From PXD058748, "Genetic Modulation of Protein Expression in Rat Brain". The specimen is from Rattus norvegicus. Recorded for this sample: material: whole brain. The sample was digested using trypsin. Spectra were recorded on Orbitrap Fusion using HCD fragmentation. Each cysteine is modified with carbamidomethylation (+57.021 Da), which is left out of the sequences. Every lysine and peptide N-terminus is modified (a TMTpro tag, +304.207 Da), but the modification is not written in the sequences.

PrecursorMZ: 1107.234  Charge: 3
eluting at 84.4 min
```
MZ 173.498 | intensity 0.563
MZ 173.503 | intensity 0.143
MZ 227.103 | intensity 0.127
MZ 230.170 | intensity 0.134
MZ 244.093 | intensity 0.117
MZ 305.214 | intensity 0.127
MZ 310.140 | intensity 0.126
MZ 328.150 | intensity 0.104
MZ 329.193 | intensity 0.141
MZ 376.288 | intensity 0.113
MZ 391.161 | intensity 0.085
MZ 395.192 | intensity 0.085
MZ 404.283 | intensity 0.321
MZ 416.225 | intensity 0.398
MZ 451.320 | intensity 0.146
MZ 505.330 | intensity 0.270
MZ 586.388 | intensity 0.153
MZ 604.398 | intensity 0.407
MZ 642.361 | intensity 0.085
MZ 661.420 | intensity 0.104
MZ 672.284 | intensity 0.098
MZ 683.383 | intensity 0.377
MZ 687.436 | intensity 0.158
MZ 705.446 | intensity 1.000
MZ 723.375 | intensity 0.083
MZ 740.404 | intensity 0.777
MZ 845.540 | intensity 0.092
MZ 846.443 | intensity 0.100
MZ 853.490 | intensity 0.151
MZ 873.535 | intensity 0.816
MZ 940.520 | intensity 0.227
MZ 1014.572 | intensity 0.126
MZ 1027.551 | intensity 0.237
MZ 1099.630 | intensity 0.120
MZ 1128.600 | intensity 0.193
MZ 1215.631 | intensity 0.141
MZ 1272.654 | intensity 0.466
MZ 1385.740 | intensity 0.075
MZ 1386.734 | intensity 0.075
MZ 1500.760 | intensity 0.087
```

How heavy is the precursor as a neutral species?
(m/z − 1.00728) × 3 = 3318.680 Da.

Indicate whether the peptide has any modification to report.
Nope.

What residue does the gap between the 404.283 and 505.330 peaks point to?
Gap: 101.047 | Match: threonine (T) | Residue mass: 101.048

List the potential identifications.
VTVTPAPETTENFQDLGSTSSLGPGISGPR
Assignment confidence: 99%

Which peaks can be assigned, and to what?
* 329.193 = y3
* 416.225 = y4
* 683.383 = y7
* 740.404 = y8
* 853.490 = y9
* 940.520 = y10
* 1027.551 = y11
* 1128.600 = y12
* 1215.631 = y13
* 1272.654 = y14
* 1385.740 = y15
* 1500.760 = y16
* 404.283 = b1
* 505.330 = b2
* 604.398 = b3
* 705.446 = b4
* 873.535 = b6
* 1099.630 = b8
* 723.375 = y8-NH3
* 586.388 = b3-H2O
* 687.436 = b4-H2O
* 376.288 = a1
* 845.540 = a6
* 227.103 = int PE
* 244.093 = int EN
* 310.140 = int PET-H2O
* 328.150 = int PET
* 391.161 = int ENF
* 395.192 = int PAPE
* 672.284 = int PETTEN
* 305.214 = whole tag
* 1386.734 = y15 M+1

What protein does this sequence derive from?
TBC1 domain family, member 10b (Predicted) (Tbc1d10b, A6I9M3), residues 214 to 243.

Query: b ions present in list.
b1, b2, b3, b4, b6 and b8.

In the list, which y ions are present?
y3, y4, y7, y8, y9, y10, y11, y12, y13, y14, y15 and y16.